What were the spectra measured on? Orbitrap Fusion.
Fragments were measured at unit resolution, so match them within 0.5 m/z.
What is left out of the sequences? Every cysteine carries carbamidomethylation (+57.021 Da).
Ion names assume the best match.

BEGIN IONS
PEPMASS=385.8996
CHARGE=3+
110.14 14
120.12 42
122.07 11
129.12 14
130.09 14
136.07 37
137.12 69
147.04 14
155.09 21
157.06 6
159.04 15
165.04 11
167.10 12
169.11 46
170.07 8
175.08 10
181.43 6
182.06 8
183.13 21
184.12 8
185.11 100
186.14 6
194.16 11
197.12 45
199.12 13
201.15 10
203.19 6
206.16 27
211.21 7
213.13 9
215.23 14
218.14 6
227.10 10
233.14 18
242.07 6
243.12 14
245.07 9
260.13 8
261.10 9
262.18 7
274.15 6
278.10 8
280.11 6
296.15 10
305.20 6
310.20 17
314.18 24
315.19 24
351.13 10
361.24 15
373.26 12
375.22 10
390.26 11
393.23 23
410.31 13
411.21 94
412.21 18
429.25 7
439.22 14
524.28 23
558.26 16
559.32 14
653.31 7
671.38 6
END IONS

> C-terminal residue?
R, that is, arginine.

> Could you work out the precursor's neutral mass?
Evaluating 3 × (m/z − 1.00728) gives 1154.677 Da.

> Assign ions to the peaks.
y1 +R(+10) = 185.11, y2 +E = 314.18, y3 +P = 411.21, y4 +L = 524.28, y5 +E = 653.31, b2 +GK(+8) = 194.16, b4 +PV = 390.26, y1-18 = 167.10, y2-18 = 296.15, y3-18 = 393.23, b3-17 = 274.15, b7^2+ or b4-17 = 373.26, y3 isotope = 412.21

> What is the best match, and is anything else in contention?
GK(+8)PVLELPER(+10)
Confidence: 0.99

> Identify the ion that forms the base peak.
Ion y1 is the peak at m/z 185.11: the last residue (R), charge 1+.

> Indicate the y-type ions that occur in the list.
y1, y2, y3, y4 and y5.

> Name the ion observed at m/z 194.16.
Identity of m/z 194.16: b2 - the first 2 residues (GK), charge 1+.